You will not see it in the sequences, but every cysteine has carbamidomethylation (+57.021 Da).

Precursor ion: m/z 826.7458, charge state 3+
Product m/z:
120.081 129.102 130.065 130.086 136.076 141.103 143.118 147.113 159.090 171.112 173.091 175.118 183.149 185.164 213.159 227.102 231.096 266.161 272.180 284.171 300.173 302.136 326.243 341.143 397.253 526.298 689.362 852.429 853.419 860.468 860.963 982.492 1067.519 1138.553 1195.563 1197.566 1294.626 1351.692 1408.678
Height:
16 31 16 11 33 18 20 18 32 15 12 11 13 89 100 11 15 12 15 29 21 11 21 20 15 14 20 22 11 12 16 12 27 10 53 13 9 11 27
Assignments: 147.113 y1, 284.171 y2, 397.253 y3, 526.298 y4, 689.362 y5, 852.429 y6, 1067.519 y8, 1138.553 y9, 1195.563 y10, 1294.626 y11, 1408.678 y13, 213.159 b2, 326.243 b3, 129.102 y1-H2O, 130.086 y1-NH3, 266.161 y2-H2O, 185.164 a2, 173.091 TA internal, 302.136 TAE internal, 136.076 imm. Y, 159.090 imm. W
Top candidate: LVLWTAEEQGGVGASQYYELHK
Posterior probability: 99%
PTMs: none
Formula: C113H168N28O35
Monoisotopic mass: 2477.2227 Da
Mass error: -2.9 ppm
Backbone bonds with an ion: 13 of 21
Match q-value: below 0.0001
Measured neutral mass: 2477.216 Da

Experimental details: In terms of species, the sample is from Rattus norvegicus. The digesting enzyme was trypsin. MS/MS acquired on Q Exactive.